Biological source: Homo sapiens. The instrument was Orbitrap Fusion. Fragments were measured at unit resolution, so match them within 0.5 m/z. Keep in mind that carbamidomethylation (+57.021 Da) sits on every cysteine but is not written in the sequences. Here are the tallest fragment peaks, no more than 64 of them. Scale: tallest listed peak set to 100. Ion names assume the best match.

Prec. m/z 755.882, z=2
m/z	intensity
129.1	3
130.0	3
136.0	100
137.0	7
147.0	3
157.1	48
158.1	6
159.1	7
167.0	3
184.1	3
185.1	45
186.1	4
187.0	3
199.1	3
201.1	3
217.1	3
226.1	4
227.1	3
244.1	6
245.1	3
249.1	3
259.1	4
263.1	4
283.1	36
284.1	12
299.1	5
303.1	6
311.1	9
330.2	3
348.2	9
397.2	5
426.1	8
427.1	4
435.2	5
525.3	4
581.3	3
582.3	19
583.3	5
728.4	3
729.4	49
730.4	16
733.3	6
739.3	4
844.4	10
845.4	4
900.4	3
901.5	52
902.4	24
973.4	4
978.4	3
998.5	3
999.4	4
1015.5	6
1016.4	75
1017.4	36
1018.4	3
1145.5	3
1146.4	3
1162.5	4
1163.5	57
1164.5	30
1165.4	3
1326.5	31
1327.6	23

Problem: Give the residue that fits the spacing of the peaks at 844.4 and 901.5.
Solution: Delta = 57.1; match: glycine (G) (residue mass 57.0).

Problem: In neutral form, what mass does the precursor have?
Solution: (m/z − 1.00728) × 2 = 1509.749 Da.

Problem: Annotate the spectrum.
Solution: 136.0 Y immonium, 157.1 a2, 185.1 y1 or b2, 284.1 y2, 330.2 b3-18, 348.2 b3, 397.2 y3, 525.3 y4, 582.3 y5, 583.3 y5 M+1, 729.4 y6, 730.4 y6 M+1, 844.4 y7, 845.4 y7 M+1, 901.5 y8, 902.4 y8 M+1, 998.5 y9-18, 999.4 y9-17, 1016.4 y9, 1017.4 y9 M+1, 1145.5 y10-18, 1146.4 y10-17, 1163.5 y10, 1164.5 y10 M+1, 1326.5 y11, 1327.6 y11 M+1

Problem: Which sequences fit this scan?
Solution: AIYFDGDFGQIVR[Label:13C(6)15N(4)]
Confidence: confident
Next best: n/a

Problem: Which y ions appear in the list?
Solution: y2, y3, y4, y5, y6, y7, y8, y9, y10 and y11.

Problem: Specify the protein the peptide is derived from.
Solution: Elongation factor G, mitochondrial (GFM1, Q96RP9), residues 222 to 234.

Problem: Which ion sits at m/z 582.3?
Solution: The annotation at m/z 582.3 is y5, which stands for the last 5 residues (GQIVR), charge 1+.